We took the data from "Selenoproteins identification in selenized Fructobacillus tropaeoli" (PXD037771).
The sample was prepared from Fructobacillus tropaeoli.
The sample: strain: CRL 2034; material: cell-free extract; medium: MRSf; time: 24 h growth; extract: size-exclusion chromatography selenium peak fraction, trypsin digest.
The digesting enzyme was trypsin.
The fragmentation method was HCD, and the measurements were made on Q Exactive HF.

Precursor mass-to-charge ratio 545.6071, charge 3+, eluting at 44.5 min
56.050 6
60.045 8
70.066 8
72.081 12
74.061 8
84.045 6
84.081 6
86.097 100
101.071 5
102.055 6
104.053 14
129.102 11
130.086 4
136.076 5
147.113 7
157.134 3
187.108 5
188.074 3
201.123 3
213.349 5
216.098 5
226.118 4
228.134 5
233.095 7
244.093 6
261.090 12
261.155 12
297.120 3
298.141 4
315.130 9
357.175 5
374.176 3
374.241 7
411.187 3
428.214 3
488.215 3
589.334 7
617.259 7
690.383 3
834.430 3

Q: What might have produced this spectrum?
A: MELNEALGSTSQINK, 99%

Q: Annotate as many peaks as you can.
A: Imm-S (60.045), y1 2+ (74.061), Imm-E-H2O (84.045), Imm-K-NH3 (84.081), Imm-L/I (86.097), Imm-Q (101.071), Imm-E (102.055), Imm-M (104.053), y1-H2O (129.102), y1-NH3 (130.086), y1 (147.113), SQ internal (216.098), LN internal (228.134), a2 (233.095), NE internal (244.093), b2 (261.090), y2 (261.155), NEA-H2O internal (297.120), NEA internal (315.130), ELN internal (357.175), b3 (374.176), y3 (374.241), LNEA internal (428.214), b4 (488.215), y5 (589.334), b5 (617.259), y6 (690.383), y8 (834.430)

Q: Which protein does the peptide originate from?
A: Stomatin/prohibitin superfamily (HflC) (R53137_KAKDMLNK_00620, A0ABM9MSF9), residues 121 to 135; it is shared, with other genes numbering 1.

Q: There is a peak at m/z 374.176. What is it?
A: The peak at m/z 374.176 is the ion b3, which here means the first 3 residues (MEL), charge 1+.